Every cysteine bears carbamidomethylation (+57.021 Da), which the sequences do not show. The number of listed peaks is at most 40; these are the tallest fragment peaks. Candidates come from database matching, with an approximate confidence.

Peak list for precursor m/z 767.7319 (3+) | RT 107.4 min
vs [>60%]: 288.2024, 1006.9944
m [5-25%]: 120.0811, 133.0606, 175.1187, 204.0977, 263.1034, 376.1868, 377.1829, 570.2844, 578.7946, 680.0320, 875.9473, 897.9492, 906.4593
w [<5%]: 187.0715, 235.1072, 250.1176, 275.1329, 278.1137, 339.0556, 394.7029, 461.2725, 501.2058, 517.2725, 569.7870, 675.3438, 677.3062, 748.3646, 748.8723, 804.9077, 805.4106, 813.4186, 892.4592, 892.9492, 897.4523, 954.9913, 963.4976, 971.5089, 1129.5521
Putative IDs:
  FDLLWLIQDRPDRDNDLR selected as M+1 | high
Mods: none
Chemical formula: C102H158N30O31
Explained intensity: 80%
Precursor neutral mass: 2300.174 Da (M+1 peak)
Peak identities:
imm. F: 120.0811
y1: 175.1187
a2: 235.1072
b2: 263.1034
y2: 288.2024
b3: 376.1868
y6²⁺: 394.7029
DRDN internal: 501.2058
y4: 517.2725
y9-H2O²⁺: 569.7870
y9-NH3²⁺: 570.2844
y9²⁺: 578.7946
b5: 675.3438
y16³⁺: 680.0320
y12-NH3²⁺: 748.3646
y12-NH3²⁺+i: 748.8723
y13-NH3²⁺: 804.9077
y13-NH3²⁺+i: 805.4106
y13²⁺: 813.4186
b14²⁺: 892.4592
y14-H2O²⁺: 897.4523
y14-NH3²⁺: 897.9492
y14²⁺: 906.4593
b16²⁺: 1006.9944

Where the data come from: Sample species: Homo sapiens. Affinity purification of tagged Nematostella GW182 constructs (full length, CED domain, CED tryptophan-to-alanine mutant, CED deletion, DNAJ fragment) or GST from HEK293 cell lysates, followed by LC-MS/MS on a Q Exactive. The sample: strain: HEK293; material: cells; method: affinity purification LC-MS/MS, Q Exactive. For digestion, trypsin was used. Fragmentation was done with HCD.